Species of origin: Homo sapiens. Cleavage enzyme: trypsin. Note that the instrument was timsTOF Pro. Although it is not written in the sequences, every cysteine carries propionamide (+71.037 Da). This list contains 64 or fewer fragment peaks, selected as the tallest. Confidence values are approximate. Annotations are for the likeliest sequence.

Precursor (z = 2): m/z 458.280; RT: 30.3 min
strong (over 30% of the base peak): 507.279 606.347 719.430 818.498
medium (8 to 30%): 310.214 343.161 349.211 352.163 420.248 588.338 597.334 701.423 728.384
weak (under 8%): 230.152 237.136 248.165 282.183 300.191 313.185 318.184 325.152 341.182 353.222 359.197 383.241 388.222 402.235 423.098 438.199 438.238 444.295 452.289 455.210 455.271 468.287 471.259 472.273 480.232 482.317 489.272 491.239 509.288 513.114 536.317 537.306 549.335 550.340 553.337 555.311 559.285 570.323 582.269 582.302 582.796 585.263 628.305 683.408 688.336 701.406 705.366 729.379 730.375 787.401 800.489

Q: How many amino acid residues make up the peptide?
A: It contains 9 residues.

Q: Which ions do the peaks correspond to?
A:
349.21: y3 +TTK
420.25: y4 +A
507.28: y5 +S
606.35: y6 +V
719.43: y7 +I
818.50: y8 +V
310.21: b3 +PVI
230.15: y2-H2O
402.24: y4-H2O
489.27: y5-H2O
588.34: y6-H2O
701.42: y7-H2O
800.49: y8-H2O
549.34: b6-H2O
282.18: int. IVS-H2O
300.19: int. IVS

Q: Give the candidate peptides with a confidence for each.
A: {"PVIVSATTK": 0.99}

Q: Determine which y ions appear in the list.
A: y3, y4, y5, y6, y7 and y8.

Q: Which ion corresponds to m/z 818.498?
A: The ion at m/z 818.498 is y8, corresponding to the last 8 residues (VIVSATTK), charge 1+.